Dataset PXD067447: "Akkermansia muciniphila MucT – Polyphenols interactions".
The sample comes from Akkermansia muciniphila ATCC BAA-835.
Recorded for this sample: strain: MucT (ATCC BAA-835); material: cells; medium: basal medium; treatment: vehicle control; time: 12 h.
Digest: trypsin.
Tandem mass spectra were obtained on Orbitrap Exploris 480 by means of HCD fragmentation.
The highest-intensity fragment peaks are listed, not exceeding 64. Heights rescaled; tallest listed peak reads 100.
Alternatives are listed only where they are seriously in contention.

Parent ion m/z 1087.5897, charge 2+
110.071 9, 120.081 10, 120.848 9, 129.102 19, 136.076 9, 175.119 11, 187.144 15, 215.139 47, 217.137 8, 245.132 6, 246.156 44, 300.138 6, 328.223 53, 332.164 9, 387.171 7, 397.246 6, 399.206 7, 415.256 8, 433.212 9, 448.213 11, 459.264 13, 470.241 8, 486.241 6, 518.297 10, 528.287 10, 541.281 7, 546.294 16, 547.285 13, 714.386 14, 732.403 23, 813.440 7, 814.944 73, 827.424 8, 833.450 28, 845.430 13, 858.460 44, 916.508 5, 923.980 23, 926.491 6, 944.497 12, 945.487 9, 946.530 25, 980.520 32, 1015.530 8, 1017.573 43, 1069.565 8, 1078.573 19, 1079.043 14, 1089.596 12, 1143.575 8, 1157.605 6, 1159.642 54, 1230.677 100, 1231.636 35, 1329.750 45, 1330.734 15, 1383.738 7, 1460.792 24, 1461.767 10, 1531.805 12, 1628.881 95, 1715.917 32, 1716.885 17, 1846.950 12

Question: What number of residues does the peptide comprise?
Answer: A total of 22 residues.

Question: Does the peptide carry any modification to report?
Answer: Modifications to report: none.

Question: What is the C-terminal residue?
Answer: Arginine, i.e. R.

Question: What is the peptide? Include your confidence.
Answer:
#1 TLLMSPAMVAAAALTGKVSDAR, very strong, 99%

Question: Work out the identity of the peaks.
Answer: y_1 (175.119), a_2 (187.144), b_2 (215.139), internal LM-CO (217.137), internal LM (245.132), y_2 (246.156), internal PAM (300.138), b_3 (328.223), internal LMS (332.164), internal MSPA (387.171), internal PAMV (399.206), y_4 (448.213), b_4 (459.264), internal PAMVA (470.241), a_5 (518.297), b_5-H2O (528.287), internal PAMVAA (541.281), b_5 (546.294), y_5 (547.285), b_7 (714.386), y_7 (732.403), y_17++ (814.944), b_8-H2O (827.424), y_8 (833.450), b_8 (845.430), y_18++ (858.460), y_19++ (923.980), b_9-H2O (926.491), b_9 (944.497), y_9 (946.530), y_20++ (980.520), b_10 (1015.530), y_10 (1017.573), precursor-H2O++ (1078.573), b_12 (1157.605), y_12 (1159.642), y_13 (1230.677), y_14 (1329.750), y_15 (1460.792), y_17 (1628.881), y_18 (1715.917), y_19 (1846.950)

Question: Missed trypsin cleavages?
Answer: 1 left uncut: after K17.

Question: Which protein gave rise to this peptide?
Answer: 3-isopropylmalate dehydratase large subunit (leuC, B2UPW8), residues 443 to 464.

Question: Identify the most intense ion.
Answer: At m/z 1230.677: y_13, corresponding to the last 13 residues (AAAALTGKVSDAR), charge 1+.